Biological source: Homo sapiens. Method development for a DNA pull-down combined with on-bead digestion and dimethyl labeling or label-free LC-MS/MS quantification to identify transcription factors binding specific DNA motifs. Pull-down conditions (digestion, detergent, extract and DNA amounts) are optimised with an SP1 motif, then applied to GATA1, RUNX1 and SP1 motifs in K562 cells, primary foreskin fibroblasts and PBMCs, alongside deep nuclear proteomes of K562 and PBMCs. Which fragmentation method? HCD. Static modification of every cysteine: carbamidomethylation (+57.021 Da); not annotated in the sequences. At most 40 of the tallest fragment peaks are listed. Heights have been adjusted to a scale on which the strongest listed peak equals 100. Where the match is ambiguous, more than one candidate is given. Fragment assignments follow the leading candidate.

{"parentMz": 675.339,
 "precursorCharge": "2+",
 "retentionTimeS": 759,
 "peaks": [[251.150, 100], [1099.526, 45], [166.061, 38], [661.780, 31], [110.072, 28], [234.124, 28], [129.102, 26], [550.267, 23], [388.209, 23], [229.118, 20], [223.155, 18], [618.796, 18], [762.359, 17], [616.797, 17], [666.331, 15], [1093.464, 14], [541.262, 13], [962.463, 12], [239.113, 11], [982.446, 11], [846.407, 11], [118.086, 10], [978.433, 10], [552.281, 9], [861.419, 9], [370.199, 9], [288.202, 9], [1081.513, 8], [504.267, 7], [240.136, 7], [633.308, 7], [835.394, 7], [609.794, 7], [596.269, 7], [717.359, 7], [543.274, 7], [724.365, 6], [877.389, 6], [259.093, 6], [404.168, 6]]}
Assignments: 118.086 (y1), 504.267 (y4), 633.308 (y5), 762.359 (y6), 861.419 (y7), 962.463 (y8), 1099.526 (y9), 550.267 (y9 2+), 618.796 (y10 2+), 251.150 (b2), 388.209 (b3), 717.359 (b6), 846.407 (b7), 552.281 (b9 2+), 616.797 (b10 2+), 229.118 (y2-H2O), 1081.513 (y9-H2O), 541.262 (y9-H2O 2+), 609.794 (y10-H2O 2+), 370.199 (b3-H2O), 543.274 (b9-H2O 2+), 223.155 (a2), 666.331 (p-H2O 2+), 239.113 (internal HT), 259.093 (internal EE), 110.072 (immonium H)
Sequence: IHHTVEEKEEV
Certainty: 0.99
Chemical formula: C58H92N16O21
Backbone bonds with an ion: 9 of 10
Protein match: Apoptotic chromatin condensation inducer in the nucleus (ACIN1, Q9UKV3)
Taxon: Homo sapiens
Neutral mass: 1348.663 Da
Order not fixed by the main ion series: K8-E9